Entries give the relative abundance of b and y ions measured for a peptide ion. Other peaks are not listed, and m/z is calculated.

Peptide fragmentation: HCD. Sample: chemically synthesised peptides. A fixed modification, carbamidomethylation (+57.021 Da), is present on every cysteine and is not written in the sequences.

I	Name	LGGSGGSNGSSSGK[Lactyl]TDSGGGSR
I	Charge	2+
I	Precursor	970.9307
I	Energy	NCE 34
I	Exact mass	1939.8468
m/z, abundance, annotation
433.215, 265, y5
520.247, 790, y6
635.274, 374, y7
736.322, 615, y8
936.438, 217, y9
993.460, 696, y10
1080.492, 999, y11
1167.524, 719, y12
1254.556, 394, y13
1311.577, 833, y14
1425.620, 333, y15
1569.674, 193, y17

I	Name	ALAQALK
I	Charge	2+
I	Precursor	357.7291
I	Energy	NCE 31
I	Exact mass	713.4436
m/z, abundance, annotation
147.113, 226, y1
185.128, 352, b2
230.150, 25, y4++
256.166, 21, b3
260.197, 144, y2
265.668, 21, y5++
322.211, 59, y6++
331.234, 108, y3
384.224, 63, b4
455.261, 6, b5
459.293, 62, y4
530.330, 999, y5
568.345, 2, b6
643.414, 89, y6

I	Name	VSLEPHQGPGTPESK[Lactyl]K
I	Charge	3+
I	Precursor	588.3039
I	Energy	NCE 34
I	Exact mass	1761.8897
m/z, abundance, annotation
147.113, 288, y1
187.108, 267, b2
300.192, 53, b3
330.682, 239, y5++
347.229, 132, y2
381.206, 38, y6++
429.234, 49, b4
434.261, 304, y3
458.243, 12, y8++
550.783, 25, y10++
563.304, 84, y4
619.312, 537, y11++
660.356, 683, y5
667.839, 999, y12++
761.404, 42, y6
788.902, 116, y14++
791.405, 17, b7
818.425, 45, y7
832.418, 341, y15++
848.426, 25, b8
915.478, 218, y8
972.500, 582, y9
1100.558, 129, y10
1237.617, 74, y11
1334.670, 109, y12

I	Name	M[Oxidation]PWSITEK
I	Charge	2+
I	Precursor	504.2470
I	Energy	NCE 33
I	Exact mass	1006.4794
m/z, abundance, annotation
147.113, 531, y1
245.095, 79, b2
276.155, 211, y2
377.203, 377, y3
430.729, 371, y7++
431.175, 139, b3
490.287, 163, y4
518.207, 30, b4
577.319, 999, y5
763.398, 521, y6
860.451, 342, y7

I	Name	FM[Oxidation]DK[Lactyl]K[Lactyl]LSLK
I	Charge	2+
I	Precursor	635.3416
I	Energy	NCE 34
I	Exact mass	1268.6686
m/z, abundance, annotation
147.113, 500, y1
260.197, 209, y2
295.111, 135, b2
347.229, 422, y3
410.138, 84, b3
430.776, 24, y6++
460.313, 281, y4
488.290, 18, y7++
561.807, 37, y8++
610.254, 74, b4
660.429, 331, y5
810.370, 91, b5
860.545, 256, y6
975.572, 999, y7
1122.608, 128, y8

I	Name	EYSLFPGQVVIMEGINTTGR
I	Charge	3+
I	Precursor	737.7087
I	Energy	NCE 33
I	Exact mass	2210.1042
m/z, abundance, annotation
175.119, 314, y1
232.140, 113, y2
293.113, 140, b2
333.188, 51, y3
380.145, 99, b3
434.236, 113, y4
493.229, 60, b4
548.279, 429, y5
640.298, 67, b5
661.363, 206, y6
718.384, 999, y7
847.427, 676, y8
922.430, 116, b8
978.467, 890, y9
1021.499, 119, b9
1091.551, 771, y10
1120.567, 78, b10
1190.620, 366, y11
1289.688, 127, y12

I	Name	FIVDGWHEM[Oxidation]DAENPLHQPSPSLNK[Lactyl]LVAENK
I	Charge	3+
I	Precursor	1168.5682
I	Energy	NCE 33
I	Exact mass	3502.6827
m/z, abundance, annotation
147.113, 226, y1
159.090, 90, W immonium
261.156, 999, y2
261.160, 999, b2
390.198, 127, y3
461.235, 673, y4
560.304, 219, y5
673.388, 200, y6
855.415, 261, b7
984.457, 165, b8
1284.716, 282, y11
1468.801, 495, y13
1486.714, 322, y25++
1560.642, 245, b13